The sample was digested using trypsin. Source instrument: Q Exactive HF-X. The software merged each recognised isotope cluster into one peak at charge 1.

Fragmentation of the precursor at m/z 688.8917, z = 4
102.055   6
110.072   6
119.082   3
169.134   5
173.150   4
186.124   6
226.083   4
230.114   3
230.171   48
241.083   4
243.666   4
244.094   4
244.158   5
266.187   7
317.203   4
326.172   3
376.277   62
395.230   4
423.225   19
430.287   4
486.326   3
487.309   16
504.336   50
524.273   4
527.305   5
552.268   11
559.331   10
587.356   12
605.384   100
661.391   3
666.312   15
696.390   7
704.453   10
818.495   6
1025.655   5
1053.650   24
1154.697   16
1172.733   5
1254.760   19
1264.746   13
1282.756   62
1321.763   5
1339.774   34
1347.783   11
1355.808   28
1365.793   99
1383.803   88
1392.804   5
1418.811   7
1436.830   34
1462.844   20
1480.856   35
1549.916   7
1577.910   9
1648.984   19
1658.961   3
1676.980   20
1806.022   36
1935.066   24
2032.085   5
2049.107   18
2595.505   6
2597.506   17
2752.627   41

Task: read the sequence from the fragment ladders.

Precursor record: m/z 688.8917 | charge 4+ | neutral mass 2751.538 Da.

y ladder from the C-terminus, baseline water + proton = 19.018:
y1 376.277: +357.259 = K(+229.16)
y2 504.336: +128.059 = Q
y3 605.384: +101.048 = T
y4 704.453: +99.069 = V
y5 818.495: +114.042 = N
The gap from the last y ion to the whole peptide (MH+) is 1934.05, which corresponds to an unassigned stretch

Starting from a proton (1.007), the b series reads from the N-terminus:
b1 317.203: +316.196 = S with the terminal +229.16
b2 430.287: +113.084 = L/I
b3 559.331: +129.044 = E
b4 696.390: +137.059 = H
b5 1053.650: +357.260 = K(+229.16)
b6 1154.697: +101.047 = T
b7 1282.756: +128.059 = Q
b8 1383.803: +101.047 = T
b9 1480.856: +97.053 = P
b10 1577.910: +97.054 = P
b11 1676.980: +99.070 = V
b12 1806.022: +129.042 = E
b13 1935.066: +129.044 = E
b14 2049.107: +114.041 = N

Peptide: [+229.1629]-SLEHK[+229.1629]TQTPPVEENVTQK[+229.1629] | calculated mass: 2751.538 Da. The steps do not tell L from I, so the letters chosen there are not shown by the ladders.

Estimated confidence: very high
Fragment matches: {"376.277": "y(1)", "504.336": "y(2)", "605.384": "y(3)", "704.453": "y(4)", "818.495": "y(5)", "317.203": "b(1)", "430.287": "b(2)", "559.331": "b(3)", "696.390": "b(4)", "1053.650": "b(5)", "1154.697": "b(6)", "1282.756": "b(7)", "1383.803": "b(8)", "1480.856": "b(9)", "1577.910": "b(10)", "1676.980": "b(11)", "1806.022": "b(12)", "1935.066": "b(13)", "2049.107": "b(14)", "486.326": "y(2)-H2O", "487.309": "y(2)-NH3", "244.158": "y(2)-NH3^2", "1264.746": "b(7)-H2O", "1365.793": "b(8)-H2O", "1462.844": "b(9)-H2O", "1658.961": "b(11)-H2O", "2032.085": "b(14)-NH3", "1025.655": "a(5)", "1254.760": "a(7)", "1355.808": "a(8)", "1549.916": "a(10)", "1648.984": "a(11)", "226.083": "EN-H2O internal", "230.114": "TQ internal", "244.094": "EN internal", "326.172": "PVE internal", "395.230": "TPPV internal", "423.225": "PPVE internal", "552.268": "PPVEE internal", "666.312": "PPVEEN internal", "102.055": "Imm-E", "110.072": "Imm-H", "230.171": "whole tag"}